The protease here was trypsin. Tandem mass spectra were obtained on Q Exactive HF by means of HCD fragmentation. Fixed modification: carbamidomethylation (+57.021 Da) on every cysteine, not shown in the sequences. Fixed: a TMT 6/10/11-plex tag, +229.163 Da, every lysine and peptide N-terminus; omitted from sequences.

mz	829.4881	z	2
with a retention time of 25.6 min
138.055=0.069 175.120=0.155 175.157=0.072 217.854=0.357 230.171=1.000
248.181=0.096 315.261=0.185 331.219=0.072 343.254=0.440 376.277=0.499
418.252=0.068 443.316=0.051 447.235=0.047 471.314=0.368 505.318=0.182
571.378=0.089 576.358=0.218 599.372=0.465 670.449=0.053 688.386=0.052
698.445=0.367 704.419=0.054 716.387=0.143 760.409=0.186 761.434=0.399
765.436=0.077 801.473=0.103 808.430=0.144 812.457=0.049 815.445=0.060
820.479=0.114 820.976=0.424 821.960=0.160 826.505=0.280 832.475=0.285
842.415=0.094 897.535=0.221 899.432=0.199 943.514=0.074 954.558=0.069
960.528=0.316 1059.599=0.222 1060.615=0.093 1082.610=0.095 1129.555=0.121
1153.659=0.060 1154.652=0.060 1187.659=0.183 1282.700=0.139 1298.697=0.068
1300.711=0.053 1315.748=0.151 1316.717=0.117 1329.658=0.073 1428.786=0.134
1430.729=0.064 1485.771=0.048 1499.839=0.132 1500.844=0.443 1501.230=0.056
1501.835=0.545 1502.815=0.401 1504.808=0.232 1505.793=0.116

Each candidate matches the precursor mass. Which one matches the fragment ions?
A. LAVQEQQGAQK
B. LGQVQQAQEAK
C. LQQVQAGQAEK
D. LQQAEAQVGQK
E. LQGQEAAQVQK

Pick C, LQQVQAGQAEK. b and y ions with a match: 4 for A, 7 for B, 19 for C, 8 for D and 6 for E.

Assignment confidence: 0.99
Fragment assignments: 230.17 = whole tag | 315.26 = a1 | 343.25 = b1 | 376.28 = y1 | 443.32 = a2 | 471.31 = b2 | 505.32 = y2 | 571.38 = a3 | 576.36 = y3 | 599.37 = b3 | 670.45 = a4 | 698.45 = b4 | 704.42 = y4 | 761.43 = y5 | 815.45 = y6-NH3 | 820.48 = parent-H2O(2+) | 820.98 = parent-NH3(2+) | 826.51 = b5 | 832.48 = y6 | 897.54 = b6 | 943.51 = y7-NH3 | 954.56 = b7 | 960.53 = y7 | 1059.60 = y8 | 1082.61 = b8 | 1153.66 = b9 | 1154.65 = b9 iso1 | 1187.66 = y9 | 1282.70 = b10 | 1298.70 = y10-NH3